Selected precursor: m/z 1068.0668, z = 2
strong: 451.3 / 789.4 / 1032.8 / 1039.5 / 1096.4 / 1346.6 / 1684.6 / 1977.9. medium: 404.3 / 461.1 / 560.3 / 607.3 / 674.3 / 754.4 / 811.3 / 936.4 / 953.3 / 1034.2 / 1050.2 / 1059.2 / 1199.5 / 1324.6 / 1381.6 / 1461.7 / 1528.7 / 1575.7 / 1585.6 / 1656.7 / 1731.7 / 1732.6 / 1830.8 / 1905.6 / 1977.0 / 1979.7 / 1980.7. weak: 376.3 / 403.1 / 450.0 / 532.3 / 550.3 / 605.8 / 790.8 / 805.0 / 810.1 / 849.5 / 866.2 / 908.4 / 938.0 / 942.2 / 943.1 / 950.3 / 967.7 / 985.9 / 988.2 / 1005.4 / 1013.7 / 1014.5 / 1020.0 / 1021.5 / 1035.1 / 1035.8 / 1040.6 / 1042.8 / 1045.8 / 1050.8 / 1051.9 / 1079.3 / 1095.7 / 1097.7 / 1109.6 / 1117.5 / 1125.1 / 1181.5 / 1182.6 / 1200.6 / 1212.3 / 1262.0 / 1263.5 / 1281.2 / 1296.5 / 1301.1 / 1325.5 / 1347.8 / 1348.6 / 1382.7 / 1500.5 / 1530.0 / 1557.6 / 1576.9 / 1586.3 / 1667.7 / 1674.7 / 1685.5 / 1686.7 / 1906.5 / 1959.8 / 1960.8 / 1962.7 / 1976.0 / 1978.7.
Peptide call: [TMTpro]-VGVNDFC[Carbamidomethyl]PMGFGVK[TMTpro]
Certainty: secure, 99%
Could also be: nothing close
Formula: C84[13C]14H153N19[15N]4O25S2; Theoretical neutral mass: 2134.1200 Da; Explained intensity: 60%; Bonds covered: 12 of 13; Protein: Biglycan (BGN, P21810); Protein positions: 315-328
Annotation: 376.3 (a1), 404.3 (b1), 451.3 (y1), 461.1 (b2), 550.3 (y2), 560.3 (b3), 607.3 (y3), 674.3 (b4), 754.4 (y4), 789.4 (b5), 811.3 (y5), 936.4 (b6), 1039.5 (y7), 1040.6 (y7 iso1), 1059.2 (p-H2O^2), 1096.4 (b7), 1182.6 (y8-NH3), 1199.5 (y8), 1200.6 (y8 iso1), 1324.6 (b9), 1325.5 (b9 iso1), 1346.6 (y9), 1347.8 (y9 iso1), 1381.6 (b10), 1382.7 (b10 iso1), 1461.7 (y10), 1528.7 (b11), 1575.7 (y11), 1585.6 (b12), 1667.7 (b13-NH3), 1674.7 (y12), 1684.6 (b13), 1685.5 (b13 iso1), 1731.7 (y13), 1732.6 (y13 iso1)

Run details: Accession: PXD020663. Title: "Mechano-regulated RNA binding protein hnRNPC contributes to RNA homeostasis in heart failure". The specimen is from Homo sapiens. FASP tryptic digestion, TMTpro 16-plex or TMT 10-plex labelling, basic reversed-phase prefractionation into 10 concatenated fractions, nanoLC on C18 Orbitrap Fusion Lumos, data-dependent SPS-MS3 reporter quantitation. Proteolysis was carried out with trypsin. Instrument: Orbitrap Fusion Lumos; fragmentation: CID. Low-resolution MS/MS; allow 0.5 m/z on fragment masses.